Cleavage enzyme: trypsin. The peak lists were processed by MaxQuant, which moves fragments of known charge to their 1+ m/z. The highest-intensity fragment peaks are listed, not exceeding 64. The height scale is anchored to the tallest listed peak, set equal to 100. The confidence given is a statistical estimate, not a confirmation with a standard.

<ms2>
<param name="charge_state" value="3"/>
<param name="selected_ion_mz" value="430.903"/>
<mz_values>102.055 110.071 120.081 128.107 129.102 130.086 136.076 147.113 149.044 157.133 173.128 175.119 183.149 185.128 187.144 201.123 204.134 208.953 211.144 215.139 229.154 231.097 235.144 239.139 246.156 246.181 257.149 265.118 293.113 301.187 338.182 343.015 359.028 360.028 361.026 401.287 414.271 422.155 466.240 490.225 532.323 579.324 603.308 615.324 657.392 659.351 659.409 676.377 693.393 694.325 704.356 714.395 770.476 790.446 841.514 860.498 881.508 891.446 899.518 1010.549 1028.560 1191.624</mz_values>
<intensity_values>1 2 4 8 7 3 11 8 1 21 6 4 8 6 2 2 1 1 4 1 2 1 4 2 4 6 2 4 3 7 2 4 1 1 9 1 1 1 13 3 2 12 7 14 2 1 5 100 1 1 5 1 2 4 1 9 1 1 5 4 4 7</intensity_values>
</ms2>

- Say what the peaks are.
  y1	147.113
y2	204.134
y3	301.187
y4	414.271
y6	657.392
y7	770.476
y8	899.518
y9	1028.560
y10	1191.624
y1-H2O	129.102
y1-NH3	130.086
y8-H2O	881.508
y9-H2O	1010.549
a2	235.144
E immonium	102.055
Y immonium	136.076

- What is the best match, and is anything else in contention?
  VYEELDKLPGK 0.99

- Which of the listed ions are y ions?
  y1, y2, y3, y4, y6, y7, y8, y9 and y10.

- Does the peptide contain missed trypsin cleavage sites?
  1, after K7.